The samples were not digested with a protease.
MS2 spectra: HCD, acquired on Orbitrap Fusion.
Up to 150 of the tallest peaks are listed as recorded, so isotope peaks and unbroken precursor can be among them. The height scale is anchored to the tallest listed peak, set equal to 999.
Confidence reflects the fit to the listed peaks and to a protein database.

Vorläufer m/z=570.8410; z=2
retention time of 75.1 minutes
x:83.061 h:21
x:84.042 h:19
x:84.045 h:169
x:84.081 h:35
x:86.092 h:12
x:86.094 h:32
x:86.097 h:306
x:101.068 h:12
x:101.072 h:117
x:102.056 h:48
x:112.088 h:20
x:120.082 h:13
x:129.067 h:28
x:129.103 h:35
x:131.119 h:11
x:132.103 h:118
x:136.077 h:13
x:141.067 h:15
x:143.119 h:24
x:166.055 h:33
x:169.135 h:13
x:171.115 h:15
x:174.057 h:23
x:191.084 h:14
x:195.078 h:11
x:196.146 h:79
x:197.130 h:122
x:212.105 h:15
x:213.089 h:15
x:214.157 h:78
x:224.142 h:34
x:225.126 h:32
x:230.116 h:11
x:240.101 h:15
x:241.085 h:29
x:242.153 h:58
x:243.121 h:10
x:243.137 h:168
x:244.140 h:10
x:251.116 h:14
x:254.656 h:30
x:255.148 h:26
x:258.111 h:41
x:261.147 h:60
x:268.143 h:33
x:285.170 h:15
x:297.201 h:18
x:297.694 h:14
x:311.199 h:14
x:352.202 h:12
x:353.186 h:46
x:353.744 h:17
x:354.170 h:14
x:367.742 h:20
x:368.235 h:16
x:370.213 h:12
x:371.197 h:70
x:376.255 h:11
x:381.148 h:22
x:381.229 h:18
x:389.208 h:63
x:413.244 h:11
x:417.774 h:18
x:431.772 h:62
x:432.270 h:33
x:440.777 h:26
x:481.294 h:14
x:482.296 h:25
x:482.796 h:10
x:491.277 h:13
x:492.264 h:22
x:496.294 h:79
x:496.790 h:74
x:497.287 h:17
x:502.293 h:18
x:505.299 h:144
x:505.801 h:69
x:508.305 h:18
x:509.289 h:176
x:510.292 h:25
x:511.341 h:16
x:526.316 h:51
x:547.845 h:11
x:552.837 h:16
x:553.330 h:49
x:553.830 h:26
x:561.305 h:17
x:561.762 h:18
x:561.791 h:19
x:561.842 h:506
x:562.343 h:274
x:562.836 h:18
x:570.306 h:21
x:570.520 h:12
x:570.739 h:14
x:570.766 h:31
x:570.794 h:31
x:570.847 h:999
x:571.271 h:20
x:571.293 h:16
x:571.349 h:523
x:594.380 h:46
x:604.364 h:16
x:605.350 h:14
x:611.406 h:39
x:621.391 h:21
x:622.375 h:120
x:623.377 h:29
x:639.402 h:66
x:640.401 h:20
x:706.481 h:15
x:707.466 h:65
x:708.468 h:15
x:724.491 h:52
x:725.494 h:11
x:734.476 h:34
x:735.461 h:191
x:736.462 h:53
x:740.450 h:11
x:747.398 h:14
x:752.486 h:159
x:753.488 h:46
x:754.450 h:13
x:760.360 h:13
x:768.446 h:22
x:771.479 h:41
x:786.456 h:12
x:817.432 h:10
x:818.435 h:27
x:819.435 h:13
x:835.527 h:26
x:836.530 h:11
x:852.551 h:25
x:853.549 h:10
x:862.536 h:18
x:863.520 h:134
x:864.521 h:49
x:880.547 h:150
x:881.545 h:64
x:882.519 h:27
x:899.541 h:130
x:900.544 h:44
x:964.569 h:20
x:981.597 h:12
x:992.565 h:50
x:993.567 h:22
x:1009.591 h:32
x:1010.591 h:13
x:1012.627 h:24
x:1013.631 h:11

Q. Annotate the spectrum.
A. 132.103: y1, 261.147: y2, 389.208: y3, 502.293: y4, 771.479: y6, 899.541: y7, 1012.627: y8, 242.153: b2, 370.213: b3, 526.316: b4, 639.402: b5, 752.486: b6, 880.547: b7, 440.777: b7++, 1009.591: b8, 505.299: b8++, 243.137: y2-H2O, 371.197: y3-H2O, 754.450: y6-NH3, 882.519: y7-NH3, 224.142: b2-H2O, 225.126: b2-NH3, 352.202: b3-H2O, 353.186: b3-NH3, 508.305: b4-H2O, 509.289: b4-NH3, 254.656: b4-H2O++, 255.148: b4-NH3++, 621.391: b5-H2O, 622.375: b5-NH3, 311.199: b5-H2O++, 734.476: b6-H2O, 735.461: b6-NH3, 367.742: b6-H2O++, 368.235: b6-NH3++, 862.536: b7-H2O, 863.520: b7-NH3, 431.772: b7-H2O++, 992.565: b8-NH3, 496.294: b8-H2O++, 496.790: b8-NH3++, 101.072: a1, 214.157: a2, 611.406: a5, 724.491: a6, 852.551: a7, 981.597: a8, 561.842: prec-H2O++, 570.847: prec++, 230.116: internal QE-CO, 240.101: internal QE-H2O, 258.111: internal QE, 285.170: internal QR, 511.341: internal LQRL, 84.045: E-H2O immonium, 86.097: L/I immonium, 102.056: E immonium, 112.088: R-NH3 immonium, 244.140: y2-H2O iso1, 432.270: b7-H2O++ iso1, 497.287: b8-NH3++ iso1, 505.801: b8++ iso1, 510.292: b4-NH3 iso1, 562.343: prec-H2O++ iso1, 571.349: prec++ iso1, 623.377: b5-NH3 iso1, 640.401: b5 iso1, 725.494: a6 iso1, 736.462: b6-NH3 iso1, 753.488: b6 iso1, 853.549: a7 iso1, 864.521: b7-NH3 iso1, 881.545: b7 iso1, 900.544: y7 iso1, 993.567: b8-NH3 iso1, 1010.591: b8 iso1, 1013.631: y8 iso1

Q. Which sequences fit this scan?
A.
#1 QLQRLLQEL: near certain, 99%

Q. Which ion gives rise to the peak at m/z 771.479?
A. The ion observed at m/z 771.479 is y6. It represents the last 6 residues (RLLQEL), charge 1+.

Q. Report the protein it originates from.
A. Cell cycle and apoptosis regulator protein 2 (CCAR2, Q8N163), residues 884 to 892.

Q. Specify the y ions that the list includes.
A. y1, y2, y3, y4, y6, y7 and y8.